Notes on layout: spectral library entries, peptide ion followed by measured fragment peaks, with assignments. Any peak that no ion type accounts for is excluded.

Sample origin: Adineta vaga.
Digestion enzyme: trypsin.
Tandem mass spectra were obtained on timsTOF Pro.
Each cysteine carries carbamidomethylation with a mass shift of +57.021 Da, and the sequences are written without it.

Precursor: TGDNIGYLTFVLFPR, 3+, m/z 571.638
	[917.434,0.45] b9-H2O
	[879.510,0.75] y7
	[834.403,0.09] b8
	[817.393,0.09] b8-H2O iso1
	[817.370,0.29] b8-NH3
	[816.391,0.09] b8-H2O
	[778.464,0.52] y6
	[721.323,0.28] b7
	[704.293,0.07] b7-NH3
	[703.307,0.09] b7-H2O
	[631.393,0.92] y5
	[565.969,0.07] p-NH3(3+)
	[541.233,0.18] b6-NH3
	[532.325,1.00] y4
	[501.231,0.23] b5
	[484.202,0.08] b5-NH3
	[435.225,0.07] internal GYLT
	[419.237,0.52] y3
	[402.213,0.11] y3-NH3
	[388.149,0.08] b4
	[371.119,0.08] b4-NH3
Assignment confidence: confident, 99%

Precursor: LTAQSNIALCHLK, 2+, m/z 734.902
	[1468.797,0.91] p
	[1355.714,0.29] y12
	[1254.664,0.76] y11
	[1183.627,0.40] y10
	[1166.602,0.32] y10-NH3
	[1055.567,0.90] y9
	[1055.511,0.05] b10-NH3
	[1037.549,0.10] y9-H2O
	[968.536,0.33] y8
	[854.490,0.32] y7
	[799.437,0.08] b8
	[782.397,0.04] b8-NH3
	[781.421,0.04] b8-H2O
	[741.408,1.00] y6
	[728.393,0.10] b7
	[678.359,0.16] y12(2+)
	[670.371,0.39] y5
	[669.844,0.09] y12-NH3(2+)
	[615.312,0.11] b6
	[598.282,0.07] b6-NH3
	[587.314,0.04] a6
	[583.308,0.15] y10-H2O(2+)
	[557.288,0.42] y4
	[524.263,0.06] internal LCHL
	[501.267,0.04] b5
	[482.220,0.04] internal ALCH
	[414.234,0.07] b4
	[411.181,0.06] internal LCH
	[397.257,0.21] y3
	[397.208,0.04] b4-NH3
	[268.165,0.07] b3-H2O
Assignment confidence: confident, 99%

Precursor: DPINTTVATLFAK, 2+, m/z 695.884
	[1257.717,0.19] y12-H2O
	[1178.676,0.15] y11
	[1065.595,1.00] y10
	[1047.572,0.21] y10-H2O
	[951.555,0.47] y9
	[850.502,0.43] y8
	[749.456,0.28] y7
	[686.882,0.17] p-H2O(2+)
	[650.390,0.34] y6
	[642.317,0.05] b6
	[638.370,0.20] y12(2+)
	[579.354,0.20] y5
	[541.258,0.08] b5
	[523.250,0.10] b5-H2O
	[513.268,0.12] a5
	[440.214,0.27] b4
	[365.218,0.17] y3
	[326.173,0.13] b3
	[308.160,0.06] b3-H2O
Assignment confidence: confident, 99%

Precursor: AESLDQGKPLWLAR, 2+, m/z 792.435
	[1583.857,1.00] p
	[1512.821,0.02] y13
	[1383.776,0.10] y12
	[1365.754,0.01] y12-H2O
	[1296.745,0.02] y11
	[1183.658,0.05] y10
	[1068.634,0.04] y9
	[1051.605,0.02] y9-NH3
	[940.572,0.06] y8
	[883.555,0.02] y7
	[829.408,0.03] b8
	[755.456,0.18] y6
	[701.311,0.01] b7
	[644.289,0.01] b6
	[545.320,0.02] y4
	[516.233,0.02] b5
	[498.223,0.01] b5-H2O
	[359.241,0.01] y3
	[288.119,0.01] b3
Assignment confidence: confident, 99%